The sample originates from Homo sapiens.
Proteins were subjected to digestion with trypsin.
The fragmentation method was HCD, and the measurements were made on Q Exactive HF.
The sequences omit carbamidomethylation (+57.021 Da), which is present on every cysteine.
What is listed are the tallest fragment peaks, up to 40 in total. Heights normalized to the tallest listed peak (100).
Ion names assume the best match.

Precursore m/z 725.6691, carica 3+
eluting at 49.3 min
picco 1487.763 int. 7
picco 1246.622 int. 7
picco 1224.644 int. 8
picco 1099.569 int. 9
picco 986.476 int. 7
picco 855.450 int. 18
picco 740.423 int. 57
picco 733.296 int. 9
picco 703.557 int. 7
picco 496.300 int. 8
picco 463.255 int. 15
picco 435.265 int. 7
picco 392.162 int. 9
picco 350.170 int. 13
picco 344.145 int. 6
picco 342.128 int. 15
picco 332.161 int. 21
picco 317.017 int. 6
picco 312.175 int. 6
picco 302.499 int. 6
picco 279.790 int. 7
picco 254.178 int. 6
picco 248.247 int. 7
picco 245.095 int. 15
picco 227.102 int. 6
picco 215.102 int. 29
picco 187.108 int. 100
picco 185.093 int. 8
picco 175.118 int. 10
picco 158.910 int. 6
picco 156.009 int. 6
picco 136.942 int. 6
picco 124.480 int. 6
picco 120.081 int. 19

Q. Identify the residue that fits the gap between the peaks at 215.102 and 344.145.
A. The separation is 129.043, consistent with glutamate (E) at residue mass 129.043.

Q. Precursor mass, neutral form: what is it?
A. The neutral mass is 2173.985 Da, from (m/z − 1.00728) × 3.

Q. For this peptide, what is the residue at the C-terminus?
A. That is arginine (R).

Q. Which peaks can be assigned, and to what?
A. 175.118 is y1 +R | 312.175 is y2 +H | 496.300 is y4 +AI | 740.423 is y6 +PF | 855.450 is y7 +D | 986.476 is y8 +M | 1099.569 is y9 +L | 1246.622 is y10 +F | 215.102 is b2 +DV | 344.145 is b3 +E | 187.108 is a2 | 227.102 is EP internal | 245.095 is PM[+15.9949] internal | 342.128 is PED internal | 392.162 is PM[+15.9949]F internal | 120.081 is immonium F

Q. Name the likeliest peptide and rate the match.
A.
1. DVEPEDPM[+15.9949]FLMDPFAIHR 98%